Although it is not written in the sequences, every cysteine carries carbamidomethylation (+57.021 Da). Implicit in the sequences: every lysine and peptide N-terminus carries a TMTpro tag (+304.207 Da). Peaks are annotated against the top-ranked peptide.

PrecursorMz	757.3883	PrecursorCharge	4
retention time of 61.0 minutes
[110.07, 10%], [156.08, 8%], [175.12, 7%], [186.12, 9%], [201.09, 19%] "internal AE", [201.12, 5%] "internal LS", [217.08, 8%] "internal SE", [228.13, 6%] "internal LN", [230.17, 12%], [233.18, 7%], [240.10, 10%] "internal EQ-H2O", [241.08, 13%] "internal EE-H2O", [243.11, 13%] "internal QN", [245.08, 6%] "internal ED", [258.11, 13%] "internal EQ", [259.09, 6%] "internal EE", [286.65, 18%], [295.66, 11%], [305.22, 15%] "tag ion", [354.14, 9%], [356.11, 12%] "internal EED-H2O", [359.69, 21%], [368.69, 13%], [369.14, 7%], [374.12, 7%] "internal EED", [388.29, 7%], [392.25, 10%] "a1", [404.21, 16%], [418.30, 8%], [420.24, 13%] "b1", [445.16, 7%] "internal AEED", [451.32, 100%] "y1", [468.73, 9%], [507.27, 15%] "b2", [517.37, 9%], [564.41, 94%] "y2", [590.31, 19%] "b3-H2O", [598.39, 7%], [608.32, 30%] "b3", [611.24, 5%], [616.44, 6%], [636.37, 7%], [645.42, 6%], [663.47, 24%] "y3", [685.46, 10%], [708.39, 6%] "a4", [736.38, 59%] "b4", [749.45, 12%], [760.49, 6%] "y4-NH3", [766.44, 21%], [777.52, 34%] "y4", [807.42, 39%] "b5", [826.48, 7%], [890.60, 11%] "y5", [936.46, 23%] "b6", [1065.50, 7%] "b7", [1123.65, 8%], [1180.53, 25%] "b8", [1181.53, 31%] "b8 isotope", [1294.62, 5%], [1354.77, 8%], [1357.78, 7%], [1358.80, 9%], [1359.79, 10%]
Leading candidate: DSTQAEEDLSEQEQNQLNVLK (confidence 99%)
Modified residues: only the fixed ones
Formula: C114[13C]14H210N30[15N]4O49
Calculated monoisotopic mass: 3025.5337 Da
Mass error: -3.2 ppm
Explained intensity: 69%
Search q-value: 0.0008
Neutral mass: 3025.524 Da
Order not shown by the fragments: L9-Q16

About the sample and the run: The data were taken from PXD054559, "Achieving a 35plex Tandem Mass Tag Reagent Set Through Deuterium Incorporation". The sample was obtained from Homo sapiens. Enzymatic digestion was performed using trypsin. Fragmentation was carried out by HCD.